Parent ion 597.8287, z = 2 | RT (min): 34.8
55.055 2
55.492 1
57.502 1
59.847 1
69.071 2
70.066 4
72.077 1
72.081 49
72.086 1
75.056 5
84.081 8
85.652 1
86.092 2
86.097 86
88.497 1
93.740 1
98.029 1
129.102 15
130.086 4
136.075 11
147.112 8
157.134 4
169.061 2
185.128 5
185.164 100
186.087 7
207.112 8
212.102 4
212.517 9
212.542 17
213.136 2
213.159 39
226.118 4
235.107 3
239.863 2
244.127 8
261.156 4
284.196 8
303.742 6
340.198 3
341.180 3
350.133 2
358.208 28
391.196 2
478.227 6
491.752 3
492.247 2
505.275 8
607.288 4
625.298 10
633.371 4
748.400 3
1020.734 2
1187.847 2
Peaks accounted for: y1 = 147.112; y2 = 261.156; y3 = 358.208; y4 = 505.275; y5 = 633.371; y6 = 748.400; y8 2+ = 491.752; b2 = 213.159; b3 = 284.196; y1-H2O = 129.102; y1-NH3 = 130.086; y2-NH3 = 244.127; y3-H2O = 340.198; y3-NH3 = 341.180; a2 = 185.164; internal-IA-CO = 157.134; internal-IA = 185.128; internal-AY-CO = 207.112; internal-PN = 212.102; internal-AY = 235.107; internal-AYD = 350.133; internal-DKF = 391.196; internal-AYDK = 478.227; imm P = 70.066; imm V = 72.081; imm K-NH3 = 84.081; imm L/I = 86.097; imm Y = 136.075
Likeliest peptide: VIAYDKFPNK
Reliability: high
Close rivals: n/a
Chemical formula: C57H87N13O15; Monoisotopic mass: 1193.6445 Da; Intensity explained: 83%; Cleavages seen: 8 of 9; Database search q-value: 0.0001

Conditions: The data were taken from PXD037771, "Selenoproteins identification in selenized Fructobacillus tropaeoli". Biological source: Fructobacillus tropaeoli. Sample conditions: strain: CRL 2034; material: cell-free extract; medium: MRSf; time: 24 h growth; extract: size-exclusion chromatography selenium peak fraction, trypsin digest. The peptides result from digestion with trypsin. Acquisition details: instrument Q Exactive HF, fragmentation HCD.